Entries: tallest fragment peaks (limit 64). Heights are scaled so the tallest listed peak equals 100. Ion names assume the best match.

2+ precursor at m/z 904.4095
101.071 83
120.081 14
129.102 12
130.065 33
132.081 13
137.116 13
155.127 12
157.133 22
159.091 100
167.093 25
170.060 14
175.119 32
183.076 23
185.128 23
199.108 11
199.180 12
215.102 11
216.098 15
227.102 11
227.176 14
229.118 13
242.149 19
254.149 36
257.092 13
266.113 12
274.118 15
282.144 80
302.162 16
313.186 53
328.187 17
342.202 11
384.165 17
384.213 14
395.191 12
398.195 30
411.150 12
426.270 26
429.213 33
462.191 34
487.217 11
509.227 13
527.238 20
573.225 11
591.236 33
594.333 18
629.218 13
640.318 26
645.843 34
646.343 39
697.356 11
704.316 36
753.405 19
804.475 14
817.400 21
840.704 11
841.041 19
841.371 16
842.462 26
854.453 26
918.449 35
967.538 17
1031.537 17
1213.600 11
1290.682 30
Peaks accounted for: 101.071 -> imm Q | 137.116 -> y1-H2O | 155.127 -> y1 | 159.091 -> imm W | 274.118 -> b2 | 302.162 -> y2 | 384.165 -> b3-H2O | 398.195 -> y3-CH4SO | 462.191 -> y3 | 527.238 -> y4-CH4SO | 573.225 -> y4-H2O | 591.236 -> y4 | 629.218 -> b5-NH3 | 640.318 -> y5-CH4SO | 704.316 -> y5 | 753.405 -> y6-CH4SO | 817.400 -> y6 | 854.453 -> y7-CH4SO | 918.449 -> y7 | 967.538 -> y8-CH4SO | 1031.537 -> y8 | 1213.600 -> y10-CH4SO
Putative IDs:
1. WSQEDMLTLLEC(cam)M(ox)K(+8) - 99%
Molecular formula: C70[13C]6H122N16[15N]2O26S3
Explained intensity: 41%
Protein match: Nucleolar transcription factor 1 (UBTF, P17480)
Residues: 22-35
Species: Homo sapiens
Precursor neutral mass: 1806.804 Da
Order taken from the database: W1-S2, Q3-M6

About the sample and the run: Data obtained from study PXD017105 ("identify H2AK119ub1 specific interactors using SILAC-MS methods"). The sample was obtained from Homo sapiens. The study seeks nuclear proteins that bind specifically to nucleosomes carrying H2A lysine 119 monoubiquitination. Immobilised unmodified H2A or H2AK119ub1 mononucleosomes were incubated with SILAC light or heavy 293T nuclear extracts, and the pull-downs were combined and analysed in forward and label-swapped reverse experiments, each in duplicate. Sample details: strain: HEK293T; material: nuclear extract pull-down; extract: mononucleosome pull-down, in-gel digest; bait: H2AK119ub1 mononucleosome and unmodified H2A mononucleosome mixed. The sample was digested using trypsin. The mass spectrometer used was Q Exactive, with HCD as the fragmentation method.